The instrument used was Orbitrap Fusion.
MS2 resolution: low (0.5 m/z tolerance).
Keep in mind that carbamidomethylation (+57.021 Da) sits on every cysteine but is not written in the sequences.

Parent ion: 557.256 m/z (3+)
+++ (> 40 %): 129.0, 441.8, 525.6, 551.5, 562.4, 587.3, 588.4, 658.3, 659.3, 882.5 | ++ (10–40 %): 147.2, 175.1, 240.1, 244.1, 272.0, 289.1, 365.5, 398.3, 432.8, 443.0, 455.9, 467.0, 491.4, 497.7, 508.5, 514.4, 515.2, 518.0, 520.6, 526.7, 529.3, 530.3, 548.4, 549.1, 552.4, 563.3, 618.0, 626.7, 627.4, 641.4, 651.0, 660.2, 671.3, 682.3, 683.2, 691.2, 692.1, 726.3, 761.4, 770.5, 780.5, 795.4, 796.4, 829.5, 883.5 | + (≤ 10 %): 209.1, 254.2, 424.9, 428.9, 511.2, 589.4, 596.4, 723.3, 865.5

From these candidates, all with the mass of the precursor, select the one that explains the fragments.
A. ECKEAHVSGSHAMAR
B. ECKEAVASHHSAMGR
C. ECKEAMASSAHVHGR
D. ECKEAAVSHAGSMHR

The peptide is ECKEAAVSHAGSMHR (D). Matched ions (b and y): 9 for A, 13 for B, 10 for C and 17 for D.

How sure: very strong
Peak identities: 587.3 (y5); 658.3 (y6); 551.5 (p-H2O^3); 562.4 (y11^2); 588.4 (y5 isotope); 882.5 (y8); 441.8 (y8^2); 398.3 (y7^2); 691.2 (y13^2); 626.7 (y12^2); 175.1 (y1); 530.3 (y4); 491.4 (y9^2); 795.4 (y7); 883.5 (y8 isotope)